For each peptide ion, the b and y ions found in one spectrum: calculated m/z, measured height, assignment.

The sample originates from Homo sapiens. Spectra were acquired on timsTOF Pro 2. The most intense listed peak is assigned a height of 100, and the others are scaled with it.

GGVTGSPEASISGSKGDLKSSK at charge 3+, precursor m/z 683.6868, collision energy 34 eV
315.166 42 b(4)+
459.220 35 b(6)+
685.315 72 b(8)+
747.394 57 y(15)++
795.920 60 y(16)++
839.436 100 y(17)++
867.947 46 y(18)++
918.471 35 y(19)++
1093.585 56 y(11)+
1293.701 24 y(13)+

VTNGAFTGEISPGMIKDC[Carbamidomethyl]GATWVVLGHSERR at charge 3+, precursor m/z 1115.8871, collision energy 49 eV
590.293 89 b(6)+
691.341 45 b(7)+
871.923 51 y(15)++
1077.521 53 b(11)+
1135.070 75 y(20)++
1178.586 52 y(21)++
1235.128 56 y(22)++
1328.160 100 y(24)++
1378.684 53 y(25)++
1452.218 65 y(26)++
1508.221 49 b(29)++

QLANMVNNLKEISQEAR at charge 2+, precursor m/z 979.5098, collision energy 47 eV
503.257 9 y(4)+
558.270 66 b(5)+
590.289 20 y(5)+
657.339 68 b(6)+
703.373 9 y(6)+
832.416 62 y(7)+
960.511 86 y(8)+
1073.595 47 y(9)+
1126.604 43 b(10)+
1187.638 77 y(10)+
1301.681 100 y(11)+
1583.821 38 b(14)+

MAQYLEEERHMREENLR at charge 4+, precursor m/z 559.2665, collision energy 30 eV
331.143 57 b(3)+
402.246 40 y(3)+
408.720 60 y(6)++
531.289 66 y(4)+
660.331 52 y(5)+
685.341 75 y(10)++
814.384 50 y(12)++
947.473 63 y(7)+
952.458 35 y(14)++
973.928 100 b(15)++
1030.470 62 b(16)++

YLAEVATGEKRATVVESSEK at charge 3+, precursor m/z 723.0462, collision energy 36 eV
348.192 100 b(3)+
477.234 47 b(4)+
576.303 21 b(5)+
647.340 60 b(6)+
710.376 47 y(13)++
760.899 67 y(14)++
796.418 45 y(15)++
845.952 60 y(16)++
910.473 63 y(17)++
945.992 68 y(18)++
946.492 55 b(18)++
949.484 43 y(9)+
1002.534 59 y(19)++
1011.013 93 b(19)++

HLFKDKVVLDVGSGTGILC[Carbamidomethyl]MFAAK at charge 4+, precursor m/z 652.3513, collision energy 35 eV
251.150 46 b(2)+
289.187 33 y(3)+
398.219 37 b(3)+
420.709 65 y(7)++
434.756 65 b(7)++
436.255 55 y(4)+
484.290 88 b(8)++
567.296 62 y(5)+
598.345 54 b(10)++
641.341 48 b(5)+
647.880 58 b(11)++
676.390 35 b(12)++
719.906 81 b(13)++
727.327 76 y(6)+
769.436 23 b(6)+
827.452 64 b(16)++
840.411 100 y(7)+
868.504 59 b(7)+
883.994 61 b(17)++
940.536 56 b(18)++
953.495 27 y(8)+
967.572 51 b(8)+
1010.516 9 y(9)+
1080.656 38 b(9)+
1111.564 36 y(10)+
1195.683 35 b(10)+
1294.752 9 b(11)+